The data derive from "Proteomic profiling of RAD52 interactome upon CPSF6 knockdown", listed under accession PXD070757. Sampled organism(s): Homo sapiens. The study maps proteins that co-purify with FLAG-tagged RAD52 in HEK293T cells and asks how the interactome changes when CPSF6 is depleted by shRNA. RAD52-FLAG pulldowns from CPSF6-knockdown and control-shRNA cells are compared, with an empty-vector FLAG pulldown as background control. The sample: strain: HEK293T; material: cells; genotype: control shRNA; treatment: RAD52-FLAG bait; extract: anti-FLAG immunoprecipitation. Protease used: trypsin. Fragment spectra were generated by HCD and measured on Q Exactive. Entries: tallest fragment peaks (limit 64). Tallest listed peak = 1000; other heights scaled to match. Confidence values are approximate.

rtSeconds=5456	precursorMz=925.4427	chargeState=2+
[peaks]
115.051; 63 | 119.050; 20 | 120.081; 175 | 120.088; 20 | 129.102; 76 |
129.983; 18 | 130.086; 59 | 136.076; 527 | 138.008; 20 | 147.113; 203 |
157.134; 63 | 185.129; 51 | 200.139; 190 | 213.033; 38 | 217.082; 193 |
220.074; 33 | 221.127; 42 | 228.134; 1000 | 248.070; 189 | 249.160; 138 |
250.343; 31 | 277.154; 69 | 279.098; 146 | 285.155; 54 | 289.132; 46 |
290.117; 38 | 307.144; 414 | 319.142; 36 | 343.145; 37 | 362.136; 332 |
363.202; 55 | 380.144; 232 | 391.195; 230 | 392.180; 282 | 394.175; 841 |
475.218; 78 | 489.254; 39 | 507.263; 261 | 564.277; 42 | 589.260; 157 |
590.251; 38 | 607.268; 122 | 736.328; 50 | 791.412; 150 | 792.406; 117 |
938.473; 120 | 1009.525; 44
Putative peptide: (+43.01)-ALYDTFSAFGNILSC(+57.02)K, probability 90%
Chemical formula: C83H124N20O26S | Error: -0.4 ppm | Backbone bonds with an ion: 11 of 15 | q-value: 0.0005 | Observed mass: 1848.871 Da | Order taken from the database: D4-T5, F6-S7, G10-I12
What each peak is: b2+ 228.13, y3+ 394.18, Y immonium 136.08, y2+ 307.14, YDT-H2O internal 362.14, LYD internal 392.18, y4+ 507.26, YDT internal 380.14, b3+ 391.20, y1+ 147.11, DT internal 217.08, a2+ 200.14, SC(+57.02) internal 248.07, F immonium 120.08, b5-H2O+ 589.26, y7+ 791.41, YD internal 279.10, LY-CO internal 249.16, b5+ 607.27, y8+ 938.47, y1-H2O+ 129.10, LY internal 277.15, b1+ 115.05, y1-NH3+ 130.09, a3+ 363.20, GNI internal 285.16, b6-H2O+ 736.33, y2-H2O+ 289.13, y9+ 1009.53, y4-H2O+ 489.25, y2-NH3+ 290.12, FGN internal 319.14, SC(+57.02)-CO internal 220.07